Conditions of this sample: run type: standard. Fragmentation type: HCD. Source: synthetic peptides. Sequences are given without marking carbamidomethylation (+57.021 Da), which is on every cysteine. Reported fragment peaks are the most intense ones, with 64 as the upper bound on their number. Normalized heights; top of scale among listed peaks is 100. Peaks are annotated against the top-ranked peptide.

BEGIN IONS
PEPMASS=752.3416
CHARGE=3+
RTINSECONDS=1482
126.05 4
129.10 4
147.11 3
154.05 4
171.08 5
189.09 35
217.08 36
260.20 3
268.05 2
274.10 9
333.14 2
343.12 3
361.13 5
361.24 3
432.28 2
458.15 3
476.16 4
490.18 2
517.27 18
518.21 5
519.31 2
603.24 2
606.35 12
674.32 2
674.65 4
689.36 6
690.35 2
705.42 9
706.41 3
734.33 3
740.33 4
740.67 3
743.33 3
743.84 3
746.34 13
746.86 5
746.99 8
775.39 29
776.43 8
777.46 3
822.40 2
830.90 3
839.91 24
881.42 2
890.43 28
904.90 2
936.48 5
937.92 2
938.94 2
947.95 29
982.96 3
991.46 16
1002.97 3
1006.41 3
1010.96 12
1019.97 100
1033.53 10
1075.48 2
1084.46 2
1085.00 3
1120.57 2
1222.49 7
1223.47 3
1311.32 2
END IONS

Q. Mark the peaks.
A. y1-H2O = 129.10; y1 = 147.11; a2 = 189.09; b2 = 217.08; y2 = 260.20; b3 = 274.10; a4 = 333.14; b4-H2O = 343.12; b4 = 361.13; y3 = 361.24; y4 = 432.28; b5-H2O = 458.15; b5 = 476.16; y10++ = 517.27; y5 = 519.31; y6 = 606.35; y13++ = 689.36; y7 = 705.42; precursor-H2O+++ = 746.34; y15++ = 775.39; y16-H2O++ = 830.90; y16++ = 839.91; y17-H2O++ = 881.42; y17++ = 890.43; y9 = 936.48; y18-H2O++ = 938.94; y18++ = 947.95; y19-NH3++ = 982.96; y19++ = 991.46; y20-H2O++ = 1010.96; y20++ = 1019.97; y10 = 1033.53; y21-H2O++ = 1075.48; y11 = 1120.57; b12 = 1222.49

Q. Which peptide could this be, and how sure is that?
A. SEGSDTEGDRTSPCAVSSATLK
Confidence: firm, 99%

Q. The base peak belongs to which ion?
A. The peak at m/z 1019.97 is the ion y20++, which here means the last 20 residues (GSDTEGDRTSPCAVSSATLK), charge 2+.